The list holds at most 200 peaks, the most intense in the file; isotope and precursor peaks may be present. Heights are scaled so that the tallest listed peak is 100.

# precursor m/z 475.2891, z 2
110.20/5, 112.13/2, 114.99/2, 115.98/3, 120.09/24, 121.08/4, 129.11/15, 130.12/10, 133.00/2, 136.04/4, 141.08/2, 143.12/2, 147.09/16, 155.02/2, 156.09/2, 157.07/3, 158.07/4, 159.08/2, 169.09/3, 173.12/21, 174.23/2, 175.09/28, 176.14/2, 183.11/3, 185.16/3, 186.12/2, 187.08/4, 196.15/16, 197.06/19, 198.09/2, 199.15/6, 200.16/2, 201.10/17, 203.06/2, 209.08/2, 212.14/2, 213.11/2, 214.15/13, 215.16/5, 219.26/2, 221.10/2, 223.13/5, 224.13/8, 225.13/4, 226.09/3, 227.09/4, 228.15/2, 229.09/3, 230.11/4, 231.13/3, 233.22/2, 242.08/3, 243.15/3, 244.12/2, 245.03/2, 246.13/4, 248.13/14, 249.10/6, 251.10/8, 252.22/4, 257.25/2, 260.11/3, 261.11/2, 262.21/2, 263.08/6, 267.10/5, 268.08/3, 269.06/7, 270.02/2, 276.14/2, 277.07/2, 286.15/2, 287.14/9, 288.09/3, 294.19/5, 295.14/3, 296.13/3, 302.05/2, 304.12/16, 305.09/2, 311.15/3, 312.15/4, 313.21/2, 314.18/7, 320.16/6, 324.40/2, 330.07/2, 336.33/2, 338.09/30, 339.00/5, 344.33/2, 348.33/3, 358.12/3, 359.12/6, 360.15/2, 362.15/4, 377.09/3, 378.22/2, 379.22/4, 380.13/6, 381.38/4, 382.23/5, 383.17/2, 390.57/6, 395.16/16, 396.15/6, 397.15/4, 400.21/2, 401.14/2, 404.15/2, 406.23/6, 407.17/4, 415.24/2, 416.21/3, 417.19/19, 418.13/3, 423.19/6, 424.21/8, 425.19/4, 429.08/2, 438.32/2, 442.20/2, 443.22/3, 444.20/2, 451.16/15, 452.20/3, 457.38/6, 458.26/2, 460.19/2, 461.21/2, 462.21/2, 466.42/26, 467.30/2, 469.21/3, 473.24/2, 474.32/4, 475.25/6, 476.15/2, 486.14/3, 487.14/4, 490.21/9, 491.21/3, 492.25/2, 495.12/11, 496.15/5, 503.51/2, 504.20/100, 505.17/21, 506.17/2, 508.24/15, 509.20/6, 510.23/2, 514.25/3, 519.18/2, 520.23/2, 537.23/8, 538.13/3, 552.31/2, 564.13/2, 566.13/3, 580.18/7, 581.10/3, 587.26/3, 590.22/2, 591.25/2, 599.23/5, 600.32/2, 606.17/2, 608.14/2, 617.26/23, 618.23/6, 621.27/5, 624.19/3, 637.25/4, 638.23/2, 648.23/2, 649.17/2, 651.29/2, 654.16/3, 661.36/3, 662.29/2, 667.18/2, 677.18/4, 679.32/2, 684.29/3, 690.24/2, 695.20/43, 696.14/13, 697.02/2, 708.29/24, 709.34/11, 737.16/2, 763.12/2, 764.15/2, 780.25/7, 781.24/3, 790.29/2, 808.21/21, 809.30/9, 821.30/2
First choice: QLSLIFTK [near certain]
Formula: C45H76N10O12; Precursor mass error: -0.8 ppm; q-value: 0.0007; Neutral mass: 948.564 Da; Stretches of unproven order: Q1-L2, S3-L4
Marked peaks:
m/z 147.09: y1
m/z 248.13: y2
m/z 395.16: y3
m/z 508.24: y4
m/z 708.29: y6
m/z 242.08: b2
m/z 129.11: y1-18
m/z 490.21: y4-18
m/z 224.13: b2-18
m/z 424.21: b4-18
m/z 537.23: b5-18
m/z 214.15: a2
m/z 466.42: parent-18^2
m/z 120.09: immonium F
m/z 509.20: y4 M+1
m/z 538.13: b5-18 M+1
m/z 709.34: y6 M+1

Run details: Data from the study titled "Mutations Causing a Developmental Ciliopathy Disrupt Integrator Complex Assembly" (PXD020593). The study covers Drosophila melanogaster and Homo sapiens. Experimental condition: strain: S2. Cleavage enzyme: trypsin. The measurements were made on Orbitrap Fusion. Low-resolution MS/MS; allow 0.5 m/z on fragment masses.